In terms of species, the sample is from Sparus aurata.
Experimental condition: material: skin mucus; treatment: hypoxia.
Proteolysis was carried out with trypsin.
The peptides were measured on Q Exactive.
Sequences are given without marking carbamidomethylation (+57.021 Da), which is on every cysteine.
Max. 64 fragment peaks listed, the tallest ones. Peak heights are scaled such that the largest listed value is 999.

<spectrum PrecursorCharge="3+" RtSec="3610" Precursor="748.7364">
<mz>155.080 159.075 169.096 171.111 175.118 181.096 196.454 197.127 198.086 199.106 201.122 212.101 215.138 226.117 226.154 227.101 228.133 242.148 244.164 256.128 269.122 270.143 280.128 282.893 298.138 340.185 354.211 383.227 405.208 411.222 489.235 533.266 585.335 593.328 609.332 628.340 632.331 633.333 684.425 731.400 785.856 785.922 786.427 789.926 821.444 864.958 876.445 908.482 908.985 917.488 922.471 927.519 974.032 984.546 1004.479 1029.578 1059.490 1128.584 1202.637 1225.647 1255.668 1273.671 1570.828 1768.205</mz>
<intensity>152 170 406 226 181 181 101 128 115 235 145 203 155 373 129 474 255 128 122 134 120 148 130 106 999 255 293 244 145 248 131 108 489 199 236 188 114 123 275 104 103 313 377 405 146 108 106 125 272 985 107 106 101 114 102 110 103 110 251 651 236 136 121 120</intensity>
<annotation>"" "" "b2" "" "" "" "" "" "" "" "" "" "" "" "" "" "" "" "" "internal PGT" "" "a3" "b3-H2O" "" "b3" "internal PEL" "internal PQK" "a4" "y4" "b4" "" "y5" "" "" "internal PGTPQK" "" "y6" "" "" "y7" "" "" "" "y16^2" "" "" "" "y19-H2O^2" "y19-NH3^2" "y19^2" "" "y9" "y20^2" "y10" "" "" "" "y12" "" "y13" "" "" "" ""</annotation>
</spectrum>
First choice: APELPGTPQKPGSGPVVVQGSNK [99%]
Chemical formula: C98H162N28O32
Calculated monoisotopic mass: 2243.1910 Da
Precursor error: -1.6 ppm
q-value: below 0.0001
Organism: Sparus aurata